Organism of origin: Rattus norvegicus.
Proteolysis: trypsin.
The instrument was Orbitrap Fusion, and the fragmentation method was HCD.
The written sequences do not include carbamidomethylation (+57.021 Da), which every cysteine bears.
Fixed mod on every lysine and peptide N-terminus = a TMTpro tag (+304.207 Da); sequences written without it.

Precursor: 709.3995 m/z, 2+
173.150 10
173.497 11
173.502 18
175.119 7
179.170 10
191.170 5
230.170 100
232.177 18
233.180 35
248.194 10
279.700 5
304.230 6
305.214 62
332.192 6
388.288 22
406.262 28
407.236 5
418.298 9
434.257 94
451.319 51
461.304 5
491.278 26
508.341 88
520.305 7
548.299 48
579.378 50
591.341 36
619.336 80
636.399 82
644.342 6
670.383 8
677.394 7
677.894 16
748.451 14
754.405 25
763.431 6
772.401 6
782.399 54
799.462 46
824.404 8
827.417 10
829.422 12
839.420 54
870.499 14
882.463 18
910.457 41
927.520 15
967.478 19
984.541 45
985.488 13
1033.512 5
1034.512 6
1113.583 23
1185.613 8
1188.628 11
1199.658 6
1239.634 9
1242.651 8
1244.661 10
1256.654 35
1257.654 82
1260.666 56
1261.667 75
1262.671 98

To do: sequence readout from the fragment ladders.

The precursor ion at m/z 709.3995 carries charge 2+, so its neutral mass is 1416.784 Da.

y ladder (C-terminus first), start = water + proton (19.018):
y1 451.319: +432.301 = K(+304.21)
y2 508.341: +57.022 = G
y3 579.378: +71.037 = A
y4 636.399: +57.021 = G
y5 799.462: +163.063 = Y
y6 870.499: +71.037 = A
y7 927.520: +57.021 = G
y8 984.541: +57.021 = G
Taking the last y ion from MH+ leaves 433.25 = E with the terminal +304.21

Take a proton (1.007) as the start and read the b series from the N-terminus:
b1 434.257: +433.250 = E with the terminal +304.21
b2 491.278: +57.021 = G
b3 548.299: +57.021 = G
b4 619.336: +71.037 = A
b5 782.399: +163.063 = Y
b6 839.420: +57.021 = G
b7 910.457: +71.037 = A
b8 967.478: +57.021 = G
MH+ minus water minus the last b ion: 432.30 = K(+304.21)

Spectrum assigned to EGGAYGAGK (calc. 1416.786 Da).

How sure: 99%
Fragment assignments: 451.319 y1+, 508.341 y2+, 579.378 y3+, 636.399 y4+, 799.462 y5+, 870.499 y6+, 927.520 y7+, 984.541 y8+, 434.257 b1+, 491.278 b2+, 548.299 b3+, 619.336 b4+, 782.399 b5+, 839.420 b6+, 910.457 b7+, 967.478 b8+, 406.262 a1+, 520.305 a3+, 591.341 a4+, 754.405 a5+, 882.463 a7+, 305.214 intact tag